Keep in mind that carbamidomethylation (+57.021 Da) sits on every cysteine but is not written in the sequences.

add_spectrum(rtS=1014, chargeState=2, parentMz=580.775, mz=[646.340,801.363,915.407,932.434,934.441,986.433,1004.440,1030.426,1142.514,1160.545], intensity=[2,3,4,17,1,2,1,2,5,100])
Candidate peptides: {"LDNGDRWER": "90%"}
PTMs: none
Formula: C48H73N17O17
Theoretical neutral mass: 1159.5370 Da
Explained intensity: 94%
Source protein: NADH-quinone oxidoreductase subunit I (nuoI, Q9A6Y4)
Specificity: one end was not made by the enzyme
Order taken from the database: L1-D2, N3-D5, R6-E8
Peak annotations:
646.340: y4
932.434: y7
986.433: b8
801.363: y6-NH3
915.407: y7-NH3
1030.426: y8-NH3
1160.545: precursor

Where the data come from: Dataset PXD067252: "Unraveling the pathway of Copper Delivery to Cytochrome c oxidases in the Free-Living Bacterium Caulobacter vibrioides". Species sampled: Caulobacter vibrioides NA1000. Recorded for this sample: strain: NA1000; material: whole cells. Proteins were cut into peptides with trypsin. The experiment used timsTOF Pro as its mass spectrometer.